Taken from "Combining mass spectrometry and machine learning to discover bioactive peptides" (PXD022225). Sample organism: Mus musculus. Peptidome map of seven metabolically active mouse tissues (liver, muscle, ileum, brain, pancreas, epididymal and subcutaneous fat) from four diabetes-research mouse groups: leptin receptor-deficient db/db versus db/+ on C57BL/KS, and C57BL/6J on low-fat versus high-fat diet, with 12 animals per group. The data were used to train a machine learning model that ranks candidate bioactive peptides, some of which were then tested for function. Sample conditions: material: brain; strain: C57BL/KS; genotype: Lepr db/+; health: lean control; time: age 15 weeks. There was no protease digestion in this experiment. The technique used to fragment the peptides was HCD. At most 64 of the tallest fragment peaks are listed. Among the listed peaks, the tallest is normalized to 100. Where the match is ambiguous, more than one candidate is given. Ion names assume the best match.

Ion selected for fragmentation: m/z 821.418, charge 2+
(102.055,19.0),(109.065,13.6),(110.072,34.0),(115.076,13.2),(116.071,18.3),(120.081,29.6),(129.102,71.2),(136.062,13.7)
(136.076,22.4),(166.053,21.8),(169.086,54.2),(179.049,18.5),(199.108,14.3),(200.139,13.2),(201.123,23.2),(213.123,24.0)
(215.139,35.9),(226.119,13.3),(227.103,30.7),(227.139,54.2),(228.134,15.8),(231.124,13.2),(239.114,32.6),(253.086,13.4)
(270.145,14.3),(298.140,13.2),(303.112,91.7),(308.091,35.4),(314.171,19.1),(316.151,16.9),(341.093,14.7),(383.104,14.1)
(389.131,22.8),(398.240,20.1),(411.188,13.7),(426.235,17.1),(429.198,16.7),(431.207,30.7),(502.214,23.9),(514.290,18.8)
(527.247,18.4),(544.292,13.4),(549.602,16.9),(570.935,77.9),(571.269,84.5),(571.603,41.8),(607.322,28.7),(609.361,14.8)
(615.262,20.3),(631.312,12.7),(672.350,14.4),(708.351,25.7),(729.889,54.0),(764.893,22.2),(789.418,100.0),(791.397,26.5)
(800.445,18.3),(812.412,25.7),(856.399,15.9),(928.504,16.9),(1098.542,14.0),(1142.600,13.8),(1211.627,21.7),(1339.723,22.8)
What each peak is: y1 = 166.053 | y2 = 303.112 | y3 = 431.207 | y4 = 544.292 | y5 = 672.350 | y6 = 800.445 | y7 = 928.504 | y8²⁺ = 514.290 | y9 = 1142.600 | y10²⁺ = 607.322 | y12²⁺ = 708.351 | y13²⁺ = 764.893 | b2 = 227.139 | b3 = 314.171 | b4 = 429.198 | b6 = 615.262 | b10 = 1098.542 | b11 = 1211.627 | b12 = 1339.723 | y1-CH4SO = 102.055 | y2-CH4SO = 239.114 | b4-H2O = 411.188 | b13-H2O²⁺ = 729.889 | precursor-CH4SO²⁺ = 789.418 | precursor-H2O²⁺ = 812.412 | int. LSD-H2O = 298.140 | int. LSD = 316.151 | int. SDAD = 389.131 | imm H = 110.072
Top hit: (ac)-ALSDADVQKQIKHM(ox)
Certainty: high, 99%
Molecular formula: C69H116N20O24S
Monoisotopic mass: 1640.8192 Da
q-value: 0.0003
Species: Mus musculus
Order not shown by the fragments: none